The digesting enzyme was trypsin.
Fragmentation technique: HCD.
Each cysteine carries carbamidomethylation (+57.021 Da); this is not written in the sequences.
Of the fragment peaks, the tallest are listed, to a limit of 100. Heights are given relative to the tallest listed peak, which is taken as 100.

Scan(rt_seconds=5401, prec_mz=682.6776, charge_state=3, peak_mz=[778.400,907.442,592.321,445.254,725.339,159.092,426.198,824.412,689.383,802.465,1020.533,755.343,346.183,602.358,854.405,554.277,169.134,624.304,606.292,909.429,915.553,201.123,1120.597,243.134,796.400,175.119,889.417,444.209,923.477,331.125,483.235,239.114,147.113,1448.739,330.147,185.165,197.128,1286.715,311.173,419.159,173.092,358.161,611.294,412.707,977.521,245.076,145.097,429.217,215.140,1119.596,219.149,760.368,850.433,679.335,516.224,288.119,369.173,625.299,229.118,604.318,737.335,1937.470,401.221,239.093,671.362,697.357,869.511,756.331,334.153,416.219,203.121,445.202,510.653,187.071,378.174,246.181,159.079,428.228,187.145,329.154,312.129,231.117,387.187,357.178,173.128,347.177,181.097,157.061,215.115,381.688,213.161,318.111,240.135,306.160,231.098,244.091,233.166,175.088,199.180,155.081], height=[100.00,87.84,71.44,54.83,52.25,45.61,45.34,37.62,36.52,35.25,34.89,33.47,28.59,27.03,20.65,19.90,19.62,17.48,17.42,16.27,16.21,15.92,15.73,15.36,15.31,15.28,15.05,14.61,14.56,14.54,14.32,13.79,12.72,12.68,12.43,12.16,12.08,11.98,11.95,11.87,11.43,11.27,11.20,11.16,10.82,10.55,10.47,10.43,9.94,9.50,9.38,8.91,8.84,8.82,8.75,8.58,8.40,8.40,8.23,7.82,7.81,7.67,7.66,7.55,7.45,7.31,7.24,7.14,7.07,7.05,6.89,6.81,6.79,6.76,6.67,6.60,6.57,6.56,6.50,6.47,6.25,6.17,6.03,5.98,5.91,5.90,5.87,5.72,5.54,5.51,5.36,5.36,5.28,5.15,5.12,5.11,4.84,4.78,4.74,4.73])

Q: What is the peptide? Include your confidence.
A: ATPVNDPTMVIEWFVNGR
Posterior probability: 0.99

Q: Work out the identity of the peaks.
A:
- 778.400: y6
- 907.442: y7
- 592.321: y5
- 445.254: y4
- 159.092: Imm-W
- 426.198: int(PVND)
- 1020.533: y8
- 346.183: y3
- 624.304: int(PVNDPT)
- 175.119: y1
- 1448.739: y12
- 330.147: int(PTM)
- 311.173: int(PVN)
- 173.092: b2
- 145.097: a2
- 429.217: int(IEW)
- 1119.596: y9
- 428.228: y4-NH3
- 329.154: y3-NH3
- 215.115: y2-NH3
- 155.081: b2-H2O

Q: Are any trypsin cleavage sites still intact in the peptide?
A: Missed sites: 0.

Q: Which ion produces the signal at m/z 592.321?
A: mz=592.321; ion=y5; description=the last 5 residues (FVNGR), charge 1+